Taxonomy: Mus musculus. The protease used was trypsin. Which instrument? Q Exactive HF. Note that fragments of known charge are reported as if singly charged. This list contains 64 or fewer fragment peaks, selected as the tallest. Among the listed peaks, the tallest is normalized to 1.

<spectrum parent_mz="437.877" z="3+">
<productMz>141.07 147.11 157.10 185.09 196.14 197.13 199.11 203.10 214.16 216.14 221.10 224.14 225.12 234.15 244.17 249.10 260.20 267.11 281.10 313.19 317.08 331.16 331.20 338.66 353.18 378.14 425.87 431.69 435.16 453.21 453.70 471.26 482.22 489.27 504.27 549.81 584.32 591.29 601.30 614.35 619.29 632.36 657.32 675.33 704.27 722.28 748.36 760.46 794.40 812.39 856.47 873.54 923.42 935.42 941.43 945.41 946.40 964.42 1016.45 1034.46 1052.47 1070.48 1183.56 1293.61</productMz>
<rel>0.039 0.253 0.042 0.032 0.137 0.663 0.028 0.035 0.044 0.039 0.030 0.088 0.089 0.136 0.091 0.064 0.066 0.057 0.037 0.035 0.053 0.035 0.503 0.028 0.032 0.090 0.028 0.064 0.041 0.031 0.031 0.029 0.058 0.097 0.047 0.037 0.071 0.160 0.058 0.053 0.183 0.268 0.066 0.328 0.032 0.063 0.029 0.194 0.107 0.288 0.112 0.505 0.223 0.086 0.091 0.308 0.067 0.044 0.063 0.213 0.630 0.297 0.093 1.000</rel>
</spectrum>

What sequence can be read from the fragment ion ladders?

Neutral precursor mass: 1310.609 Da, from m/z 437.877 at charge 3+.

y series from the C-terminal end, starting value H2O + H+ (19.018):
y1 147.11: +128.09 = K
y2 234.15: +87.04 = S
y3 331.20: +97.05 = P
y5 489.27: +158.07 = tentatively A + S, or G + T, order unknown
y 675.33: +186.06 = tentatively W, or A + D, or E + G, order unknown
y 812.39: +137.06 = H
y 941.43: +129.04 = E
y 1070.48: +129.05 = E
y 1183.56: +113.08 = L/I
Taking the last y ion from MH+ leaves 128.06 = Q

Together the steps give QLEEH(186.06 Da)(158.07 Da)PSK, with each open stretch written as its mass. L is written for L/I.

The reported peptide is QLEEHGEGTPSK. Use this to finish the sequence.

- GE: calculated 186.064, observed 186.06
- GT: calculated 158.069, observed 158.07
Calculated mass 1310.610 Da; observed 1310.609 Da.

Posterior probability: 0.99
Annotation: y10-H2O = 1052.47 | y3 = 331.20 | y7 = 675.33 | y10 = 1070.48 | y8 = 812.39 | y1 = 147.11 | y9-H2O = 923.42 | b5-H2O = 619.29 | y2 = 234.15 | y5 = 489.27 | y11 = 1183.56 | y9 = 941.43 | b2-NH3 = 225.12 | b2-H2O = 224.14 | y7-H2O = 657.32 | b8-H2O^2+ = 431.69 | int EH-H2O = 249.10 | b4-H2O = 482.22 | int EH = 267.11 | a2 = 214.16 | y3-H2O^2+ = 157.10 | y2-H2O = 216.14 | y3-H2O = 313.19 | int PS = 185.09 | b3-H2O = 353.18 | y5-H2O = 471.26 | int TP = 199.11 | b6-H2O^2+ = 338.66